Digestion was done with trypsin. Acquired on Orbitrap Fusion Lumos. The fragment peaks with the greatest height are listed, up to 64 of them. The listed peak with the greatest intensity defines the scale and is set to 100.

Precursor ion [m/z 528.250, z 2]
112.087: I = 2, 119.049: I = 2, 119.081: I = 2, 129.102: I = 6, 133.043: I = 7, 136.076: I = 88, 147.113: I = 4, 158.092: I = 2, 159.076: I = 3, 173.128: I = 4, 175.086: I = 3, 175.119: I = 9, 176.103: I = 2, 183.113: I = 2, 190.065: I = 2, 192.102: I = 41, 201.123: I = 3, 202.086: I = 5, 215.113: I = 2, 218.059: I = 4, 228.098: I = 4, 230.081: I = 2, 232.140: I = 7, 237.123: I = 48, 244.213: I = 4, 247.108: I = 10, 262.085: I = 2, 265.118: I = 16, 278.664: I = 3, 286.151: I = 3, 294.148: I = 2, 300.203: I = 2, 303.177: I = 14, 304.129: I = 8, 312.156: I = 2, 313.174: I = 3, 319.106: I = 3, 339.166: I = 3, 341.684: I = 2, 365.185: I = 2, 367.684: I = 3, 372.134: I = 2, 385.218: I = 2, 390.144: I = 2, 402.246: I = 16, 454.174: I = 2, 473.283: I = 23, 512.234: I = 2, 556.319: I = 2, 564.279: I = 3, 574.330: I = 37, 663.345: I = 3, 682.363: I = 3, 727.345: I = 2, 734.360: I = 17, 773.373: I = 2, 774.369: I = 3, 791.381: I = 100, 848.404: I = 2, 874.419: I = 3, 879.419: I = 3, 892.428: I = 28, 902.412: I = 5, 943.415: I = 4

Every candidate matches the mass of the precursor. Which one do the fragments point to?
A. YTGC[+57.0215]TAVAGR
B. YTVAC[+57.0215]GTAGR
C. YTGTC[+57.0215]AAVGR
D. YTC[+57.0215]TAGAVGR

YTGC[+57.0215]TAVAGR, option A.

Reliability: 99%
Peak labels:
immonium R-NH3: 112.087
immonium C(cam): 133.043
immonium Y: 136.076
y1-NH3: 158.092
int(TG): 159.076
y1: 175.119
int(GC[+57.0215]-CO): 190.065
y2-NH3: 215.113
int(GC[+57.0215]): 218.059
y2: 232.140
a2: 237.123
b2-H2O: 247.108
int(C[+57.0215]T): 262.085
b2: 265.118
y6-H2O(2+): 278.664
y3-NH3: 286.151
a3: 294.148
y3: 303.177
b3-H2O: 304.129
int(TGC[+57.0215]): 319.106
y7(2+): 367.684
y4-NH3: 385.218
int(GC[+57.0215]TA): 390.144
y4: 402.246
y5: 473.283
y6-H2O: 556.319
y6: 574.330
y7: 734.360
y8-H2O: 773.373
y8: 791.381
y9-H2O: 874.419
y9: 892.428